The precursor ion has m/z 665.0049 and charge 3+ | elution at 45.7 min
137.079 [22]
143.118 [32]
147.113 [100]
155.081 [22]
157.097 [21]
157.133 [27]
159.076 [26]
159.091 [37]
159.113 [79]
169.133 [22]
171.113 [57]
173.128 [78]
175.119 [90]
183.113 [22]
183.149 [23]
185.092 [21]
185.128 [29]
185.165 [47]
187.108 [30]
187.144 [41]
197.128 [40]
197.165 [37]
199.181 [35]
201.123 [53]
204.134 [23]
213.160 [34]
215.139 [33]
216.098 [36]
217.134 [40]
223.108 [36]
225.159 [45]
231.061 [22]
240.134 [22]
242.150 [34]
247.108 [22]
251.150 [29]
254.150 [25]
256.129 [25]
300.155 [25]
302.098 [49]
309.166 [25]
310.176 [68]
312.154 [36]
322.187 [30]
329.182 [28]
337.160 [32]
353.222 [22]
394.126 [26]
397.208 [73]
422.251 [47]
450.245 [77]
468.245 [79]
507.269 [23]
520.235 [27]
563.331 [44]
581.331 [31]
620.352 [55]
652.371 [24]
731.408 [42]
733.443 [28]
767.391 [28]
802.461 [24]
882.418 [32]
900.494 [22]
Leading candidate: LGAAHLGLSQYDDAIASYK (almost certain, 99%)
PTMs: none; Chemical formula: C89H137N23O29; Precursor mass error: -1.2 ppm; Bonds covered: 13 of 18; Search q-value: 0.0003; Observed mass: 1991.993 Da; Order taken from the database: L1-G2, A4-H5, L8-Y11
Assigned peaks:
147.11  y1
310.18  y2
397.21  y3
468.25  y4
581.33  y5
652.37  y6
767.39  y7
882.42  y8
171.11  b2
242.15  b3
450.25  b5
563.33  b6
620.35  b7
802.46  b9-H2O
143.12  a2
422.25  a5
300.16  internal-DAI
302.10  internal-DDA
322.19  internal-AHL
329.18  internal-LSQ
337.16  internal-GAAH
394.13  internal-YDD

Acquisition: Protease for the digest: trypsin. The data were collected using HCD fragmentation.